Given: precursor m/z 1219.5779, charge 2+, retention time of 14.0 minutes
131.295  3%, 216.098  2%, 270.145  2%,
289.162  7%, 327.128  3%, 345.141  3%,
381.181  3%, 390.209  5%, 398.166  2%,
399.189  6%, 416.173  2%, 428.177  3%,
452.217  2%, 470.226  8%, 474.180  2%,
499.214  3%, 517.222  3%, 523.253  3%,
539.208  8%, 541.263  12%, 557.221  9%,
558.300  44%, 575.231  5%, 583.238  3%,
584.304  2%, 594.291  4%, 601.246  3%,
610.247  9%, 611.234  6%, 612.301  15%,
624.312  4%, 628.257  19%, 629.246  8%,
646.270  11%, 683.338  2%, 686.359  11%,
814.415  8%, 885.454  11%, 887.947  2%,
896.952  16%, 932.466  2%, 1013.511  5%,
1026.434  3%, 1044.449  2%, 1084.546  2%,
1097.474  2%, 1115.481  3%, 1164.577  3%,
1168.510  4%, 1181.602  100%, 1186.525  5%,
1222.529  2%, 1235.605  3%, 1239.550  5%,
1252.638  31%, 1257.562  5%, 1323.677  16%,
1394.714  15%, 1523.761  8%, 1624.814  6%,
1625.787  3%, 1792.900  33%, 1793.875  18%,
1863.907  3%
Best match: ETENTAPATEAAAPAQAQQPATGGR (prob. 95%)
Elemental formula: C99H160N32O40; Calculated mass: 2437.1470 Da; Mass error: -2.3 ppm; Matched intensity: 82%; Cleavages seen: 17 of 24; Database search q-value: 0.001; Source protein: Small ribosomal subunit protein uS5 (rpsE, A0A2N8I790); Residues: 4-28; Protein's organism: Akkermansia muciniphila; Observed mass: 2437.141 Da; Order not fixed by the main ion series: E1-N4, P7-A8, P20-A21, G23-R25
Peak annotations:
* 289.162 = y3 +GGR
* 390.209 = y4 +T
* 558.300 = y6 +PA
* 686.359 = y7 +Q
* 814.415 = y8 +Q
* 885.454 = y9 +A
* 1013.511 = y10 +Q
* 1084.546 = y11 +A
* 1181.602 = y12 +P
* 1252.638 = y13 +A
* 1323.677 = y14 +A
* 1394.714 = y15 +A
* 1523.761 = y16 +E
* 1624.814 = y17 +T
* 1792.900 = y19 +PA
* 896.952 = y19^2+
* 932.466 = y20^2+ +A
* 474.180 = b4
* 575.231 = b5 +T
* 646.270 = b6 +A
* 1044.449 = b10
* 1115.481 = b11 +A
* 1186.525 = b12 +A
* 1257.562 = b13 +A
* 1164.577 = y12-17
* 1235.605 = y13-17
* 887.947 = y19-18^2+
* 557.221 = b5-18
* 628.257 = b6-18
* 629.246 = b6-17
* 1026.434 = b10-18
* 1097.474 = b11-18
* 1168.510 = b12-18
* 1239.550 = b13-18
* 216.098 = int NT
* 270.145 = int TAP
* 327.128 = int TEN-18
* 345.141 = int TEN
* 399.189 = int PATE
* 470.226 = int PATEA
* 541.263 = int PATEAA
* 624.312 = int PAQAQQ

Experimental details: Sampled organism(s): Akkermansia muciniphila ATCC BAA-835. Conditions of this sample: strain: MucT (ATCC BAA-835); material: cells; medium: basal medium; treatment: vehicle control; time: 21 h. The protease here was trypsin. MS2 spectra: HCD, acquired on Orbitrap Exploris 480.